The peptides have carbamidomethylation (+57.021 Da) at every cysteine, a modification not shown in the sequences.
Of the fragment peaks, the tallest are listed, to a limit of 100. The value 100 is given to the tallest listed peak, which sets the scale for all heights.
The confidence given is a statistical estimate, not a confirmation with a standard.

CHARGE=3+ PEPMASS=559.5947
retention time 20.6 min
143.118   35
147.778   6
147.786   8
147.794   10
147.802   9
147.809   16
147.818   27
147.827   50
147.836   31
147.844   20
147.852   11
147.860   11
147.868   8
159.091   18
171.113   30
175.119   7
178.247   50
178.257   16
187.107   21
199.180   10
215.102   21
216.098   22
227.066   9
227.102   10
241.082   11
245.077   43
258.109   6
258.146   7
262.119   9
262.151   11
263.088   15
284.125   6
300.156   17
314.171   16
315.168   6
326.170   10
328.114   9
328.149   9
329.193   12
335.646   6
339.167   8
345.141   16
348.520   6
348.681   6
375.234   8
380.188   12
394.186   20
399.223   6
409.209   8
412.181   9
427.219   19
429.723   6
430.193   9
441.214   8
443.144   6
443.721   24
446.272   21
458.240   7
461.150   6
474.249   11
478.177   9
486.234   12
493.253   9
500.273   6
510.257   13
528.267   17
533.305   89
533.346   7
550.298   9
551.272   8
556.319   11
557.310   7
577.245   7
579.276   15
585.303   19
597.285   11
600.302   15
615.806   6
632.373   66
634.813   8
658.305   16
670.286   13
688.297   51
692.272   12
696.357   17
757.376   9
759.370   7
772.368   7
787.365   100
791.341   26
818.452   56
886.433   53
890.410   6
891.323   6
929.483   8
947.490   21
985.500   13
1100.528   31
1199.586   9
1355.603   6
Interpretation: TPEVTCVVVDVSQED 98%
PTMs: only the fixed ones; Chemical formula: C69H113N17O29S; Theoretical neutral mass: 1675.7611 Da; Precursor error: +0.7 ppm; Bonds covered: 10 of 14; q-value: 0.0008; From protein: Immunoglobulin heavy constant gamma 4 (IGHG4, P01861); Residues: 136-150; Species: Homo sapiens; Precursor neutral mass: 1675.762 Da; Termini: one end was not made by the enzyme
What each peak is: 787.365 is b7, 886.433 is b8, 688.297 is b6, 245.077 is y2-H2O, 1100.528 is b10, 171.113 is a2, 791.341 is y7, 427.219 is b4, 300.156 is a3, 528.267 is b5, 345.141 is int. SQE, 314.171 is int. VVD, 263.088 is y2, 670.286 is b6-H2O, 985.500 is b9, 510.257 is b5-H2O, 692.272 is y6, 326.170 is int. PEV, 328.149 is b3, 478.177 is y4, 430.193 is int. DVSQ, 1199.586 is b11, 409.209 is b4-H2O, 458.240 is int. CVVV, 759.370 is a7, 577.245 is y5, 399.223 is a4, 500.273 is a5, 461.150 is y4-NH3, 890.410 is y8, 315.168 is int. VSQ

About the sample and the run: Material from Homo sapiens was analysed. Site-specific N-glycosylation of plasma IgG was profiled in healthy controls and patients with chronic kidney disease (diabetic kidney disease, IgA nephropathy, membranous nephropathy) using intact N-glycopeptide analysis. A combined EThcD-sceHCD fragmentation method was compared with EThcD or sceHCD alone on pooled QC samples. Proteins were proteolysed with trypsin. Precursors were fragmented using HCD; instrument: Orbitrap Fusion Lumos.